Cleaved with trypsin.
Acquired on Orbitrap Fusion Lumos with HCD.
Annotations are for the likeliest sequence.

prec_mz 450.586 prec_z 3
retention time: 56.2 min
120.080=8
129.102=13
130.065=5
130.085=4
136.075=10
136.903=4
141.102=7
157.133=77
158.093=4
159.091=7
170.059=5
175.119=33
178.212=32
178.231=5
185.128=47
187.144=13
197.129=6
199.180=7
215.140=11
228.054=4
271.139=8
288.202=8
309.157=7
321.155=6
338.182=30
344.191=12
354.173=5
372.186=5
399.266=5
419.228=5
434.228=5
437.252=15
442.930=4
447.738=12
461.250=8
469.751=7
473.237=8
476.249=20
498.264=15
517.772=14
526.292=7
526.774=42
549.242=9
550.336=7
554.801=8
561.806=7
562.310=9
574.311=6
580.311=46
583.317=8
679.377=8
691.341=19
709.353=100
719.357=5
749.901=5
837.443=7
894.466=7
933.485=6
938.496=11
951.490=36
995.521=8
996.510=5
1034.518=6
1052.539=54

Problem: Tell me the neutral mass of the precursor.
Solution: Mass (neutral) 1348.736 Da, computed as (m/z − 1.00728) × 3.

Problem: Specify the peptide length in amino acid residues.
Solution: The peptide is 10 residues long.

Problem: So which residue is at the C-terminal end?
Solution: R, arginine.

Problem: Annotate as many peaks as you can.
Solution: [(175.119, "y1 +R"), (338.182, "y2 +Y"), (580.311, "y4 +EL"), (709.353, "y5 +E"), (951.490, "y6 +K(gg)"), (476.249, "y6++"), (1052.539, "y7 +T"), (526.774, "y7++"), (583.317, "y8++ +I"), (185.128, "b2 +LA"), (158.093, "y1-NH3"), (321.155, "y2-NH3"), (691.341, "y5-H2O"), (933.485, "y6-H2O"), (1034.518, "y7-H2O"), (517.772, "y7-H2O++"), (574.311, "y8-H2O++"), (157.133, "a2"), (187.144, "int. IT-CO"), (197.129, "int. IT-H2O"), (215.140, "int. IT"), (344.191, "int. TK(gg)"), (372.186, "int. K(gg)E"), (473.237, "int. TK(gg)E"), (136.075, "imm(Y)")]

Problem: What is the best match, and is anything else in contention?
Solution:
* LAITK(gg)EELYR [99%]

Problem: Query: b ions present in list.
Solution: b2.

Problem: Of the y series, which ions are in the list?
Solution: y1, y2, y4, y5, y6, y7 and y8.

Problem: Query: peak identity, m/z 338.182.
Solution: The signal at m/z 338.182 corresponds to y2, namely the last 2 residues (YR), charge 1+.